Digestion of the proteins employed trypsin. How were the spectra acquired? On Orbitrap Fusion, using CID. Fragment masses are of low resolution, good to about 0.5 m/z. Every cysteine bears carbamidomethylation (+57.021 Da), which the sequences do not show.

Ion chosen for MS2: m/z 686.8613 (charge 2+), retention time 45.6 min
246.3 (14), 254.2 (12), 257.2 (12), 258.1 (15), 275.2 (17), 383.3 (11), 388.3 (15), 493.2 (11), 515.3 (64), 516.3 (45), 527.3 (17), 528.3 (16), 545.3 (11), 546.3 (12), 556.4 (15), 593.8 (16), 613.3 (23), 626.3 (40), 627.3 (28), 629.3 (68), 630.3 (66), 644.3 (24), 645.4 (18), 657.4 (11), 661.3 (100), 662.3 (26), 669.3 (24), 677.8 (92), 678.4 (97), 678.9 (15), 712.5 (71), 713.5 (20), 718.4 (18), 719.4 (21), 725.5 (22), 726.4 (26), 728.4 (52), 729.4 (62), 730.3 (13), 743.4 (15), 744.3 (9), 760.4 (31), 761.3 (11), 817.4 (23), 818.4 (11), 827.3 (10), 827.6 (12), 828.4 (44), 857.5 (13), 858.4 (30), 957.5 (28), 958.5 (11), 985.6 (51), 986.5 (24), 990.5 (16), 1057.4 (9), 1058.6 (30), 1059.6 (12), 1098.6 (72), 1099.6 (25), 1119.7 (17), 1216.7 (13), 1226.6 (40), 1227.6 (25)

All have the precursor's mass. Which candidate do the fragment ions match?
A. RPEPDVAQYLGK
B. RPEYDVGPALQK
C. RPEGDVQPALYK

B
Number of matched b and y ions: 7 for A, 19 for B and 8 for C.

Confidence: near certain, 99%
Fragment annotation:
mz,ion
275.2,y2 +QK
388.3,y3 +L
556.4,y5 +PA
613.3,y6 +G
712.5,y7 +V
990.5,y9 +YD
1119.7,y10 +E
1216.7,y11 +P
254.2,b2 +RP
383.3,b3 +E
546.3,b4 +Y
661.3,b5 +D
760.4,b6 +V
817.4,b7 +G
985.6,b9 +PA
1098.6,b10 +L
1226.6,b11 +Q
257.2,y2-H2O
258.1,y2-NH3
644.3,b5-NH3
743.4,b6-NH3
957.5,a9
677.8,precursor-H2O++
662.3,b5 13C
713.5,y7 13C
744.3,b6-NH3 13C
761.3,b6 13C
818.4,b7 13C
986.5,b9 13C
1099.6,b10 13C
1227.6,b11 13C